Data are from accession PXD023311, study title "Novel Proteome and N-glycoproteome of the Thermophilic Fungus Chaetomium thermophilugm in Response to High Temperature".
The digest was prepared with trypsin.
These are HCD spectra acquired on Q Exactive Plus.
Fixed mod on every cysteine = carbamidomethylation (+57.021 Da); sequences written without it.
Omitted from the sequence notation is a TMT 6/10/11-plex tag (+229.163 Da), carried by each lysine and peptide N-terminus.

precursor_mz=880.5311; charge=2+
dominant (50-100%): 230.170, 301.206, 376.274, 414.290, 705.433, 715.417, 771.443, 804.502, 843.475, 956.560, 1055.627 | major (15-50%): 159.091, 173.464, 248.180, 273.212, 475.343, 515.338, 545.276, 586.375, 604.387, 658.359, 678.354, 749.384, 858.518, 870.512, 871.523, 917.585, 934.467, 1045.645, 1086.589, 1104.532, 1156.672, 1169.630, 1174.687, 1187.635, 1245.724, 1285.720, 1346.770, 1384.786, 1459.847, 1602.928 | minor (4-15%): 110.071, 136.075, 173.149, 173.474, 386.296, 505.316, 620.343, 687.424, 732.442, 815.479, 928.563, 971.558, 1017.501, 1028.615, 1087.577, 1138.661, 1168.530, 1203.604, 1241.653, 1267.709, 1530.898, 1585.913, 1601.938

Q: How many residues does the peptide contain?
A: 12 amino acid residues.

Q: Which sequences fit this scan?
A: AITAEQLVTEVK
How sure: secure, 99%
Alternatives: none close

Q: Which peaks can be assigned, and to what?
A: {"y1": 376.27, "intact tag": 230.17, "y4": 705.43, "b6": 843.48, "b7": 956.56, "b1": 301.21, "b8": 1055.63, "b2": 414.29, "y5": 804.50, "b5": 715.42, "b3": 515.34, "y2": 475.34, "y10": 1346.77, "parent-H2O^2+": 871.52, "y6": 917.59, "b4": 586.38, "y9": 1245.72, "y7": 1045.65, "y3": 604.39, "y8": 1174.69, "b10": 1285.72, "b9": 1156.67, "b11": 1384.79, "a1": 273.21, "y11": 1459.85, "a2": 386.30, "y4-H2O": 687.42, "b10-H2O": 1267.71, "a6": 815.48, "y7-NH3": 1028.62, "a7": 928.56, "b9-H2O": 1138.66}

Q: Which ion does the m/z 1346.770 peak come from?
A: m/z 1346.770 is assigned as y10, that is, the last 10 residues (TAEQLVTEVK), charge 1+.

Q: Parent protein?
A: DNA/RNA-binding domain-containing protein (CTHT_0014880, G0S1U8, Chaetomium thermophilum), residues 31 to 42.